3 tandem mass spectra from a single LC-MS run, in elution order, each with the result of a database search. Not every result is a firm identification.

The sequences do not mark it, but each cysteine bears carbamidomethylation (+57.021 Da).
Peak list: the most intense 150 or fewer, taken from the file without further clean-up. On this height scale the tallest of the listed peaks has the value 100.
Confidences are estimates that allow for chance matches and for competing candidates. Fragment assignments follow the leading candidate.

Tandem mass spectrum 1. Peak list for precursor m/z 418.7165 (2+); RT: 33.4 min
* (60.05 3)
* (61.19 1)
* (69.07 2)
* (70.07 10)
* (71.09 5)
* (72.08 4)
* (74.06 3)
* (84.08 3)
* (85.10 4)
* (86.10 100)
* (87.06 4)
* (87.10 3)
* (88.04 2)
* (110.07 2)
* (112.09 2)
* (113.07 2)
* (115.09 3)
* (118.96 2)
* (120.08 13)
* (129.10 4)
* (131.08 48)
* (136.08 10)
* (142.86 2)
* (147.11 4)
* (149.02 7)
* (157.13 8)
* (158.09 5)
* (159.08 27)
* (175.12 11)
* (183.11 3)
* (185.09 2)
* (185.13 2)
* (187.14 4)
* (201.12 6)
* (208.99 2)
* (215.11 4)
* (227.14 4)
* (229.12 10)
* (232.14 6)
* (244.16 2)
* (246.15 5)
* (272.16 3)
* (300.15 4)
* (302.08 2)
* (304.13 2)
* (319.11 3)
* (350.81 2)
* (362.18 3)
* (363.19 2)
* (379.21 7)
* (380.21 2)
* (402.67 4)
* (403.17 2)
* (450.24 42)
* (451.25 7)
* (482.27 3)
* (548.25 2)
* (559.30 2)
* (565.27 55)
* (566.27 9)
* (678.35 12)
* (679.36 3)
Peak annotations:
60.05 → a1
86.10 → immonium L/I
87.10 → immonium L/I 13C
88.04 → immonium D
112.09 → immonium R-NH3
120.08 → immonium F
131.08 → a2
157.13 → int AI-CO
158.09 → y1-NH3
159.08 → b2
175.12 → y1
185.13 → int AI
201.12 → int ID-CO
215.11 → y2-NH3
229.12 → int ID
232.14 → y2
244.16 → a3
272.16 → b3
300.15 → int AID
362.18 → y3-NH3
379.21 → y3
380.21 → y3 13C
450.24 → y4
451.25 → y4 13C
548.25 → y5-NH3
565.27 → y5
566.27 → y5 13C
678.35 → y6
679.36 → y6 13C
Interpretation: SAIDAFGR
Confidence in the match: 99%

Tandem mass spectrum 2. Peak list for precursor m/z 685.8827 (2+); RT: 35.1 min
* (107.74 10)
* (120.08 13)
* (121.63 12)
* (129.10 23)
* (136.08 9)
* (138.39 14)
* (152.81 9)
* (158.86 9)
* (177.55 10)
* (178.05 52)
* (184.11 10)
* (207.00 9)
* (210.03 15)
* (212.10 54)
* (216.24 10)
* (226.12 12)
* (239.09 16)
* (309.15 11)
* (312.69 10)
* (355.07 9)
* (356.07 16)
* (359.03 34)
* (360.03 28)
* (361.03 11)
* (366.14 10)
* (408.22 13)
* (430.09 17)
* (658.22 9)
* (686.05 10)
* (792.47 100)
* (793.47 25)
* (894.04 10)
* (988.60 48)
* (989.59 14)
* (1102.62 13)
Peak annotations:
366.14 → b4-NH3
408.22 → int PNPV
792.47 → y8
793.47 → y8 13C
988.60 → y10
1102.62 → y11
Interpretation: GNPNPVPAPAPAIR
Confidence in the match: 60%

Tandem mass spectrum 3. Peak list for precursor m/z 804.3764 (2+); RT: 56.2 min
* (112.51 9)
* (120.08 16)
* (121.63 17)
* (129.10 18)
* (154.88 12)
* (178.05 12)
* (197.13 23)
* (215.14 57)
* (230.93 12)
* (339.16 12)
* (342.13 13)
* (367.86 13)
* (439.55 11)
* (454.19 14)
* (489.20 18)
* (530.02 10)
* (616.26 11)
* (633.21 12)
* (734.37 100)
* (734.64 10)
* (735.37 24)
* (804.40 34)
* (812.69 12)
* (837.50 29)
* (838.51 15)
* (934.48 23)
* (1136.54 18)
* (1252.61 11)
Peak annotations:
120.08 → immonium F
129.10 → y1-H2O
215.14 → a2
339.16 → b3-H2O
342.13 → int PDE
454.19 → b4-H2O
489.20 → int PDEF
734.37 → y6
735.37 → y6 13C
934.48 → y8
1136.54 → y10
Interpretation: EINDSDSIPDEFVK
Confidence in the match: 60%

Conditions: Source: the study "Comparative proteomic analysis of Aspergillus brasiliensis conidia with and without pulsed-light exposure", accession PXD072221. Organism of origin: Aspergillus brasiliensis CBS 101740. The enzyme used for digestion was trypsin. The spectra were recorded on Q Exactive HF.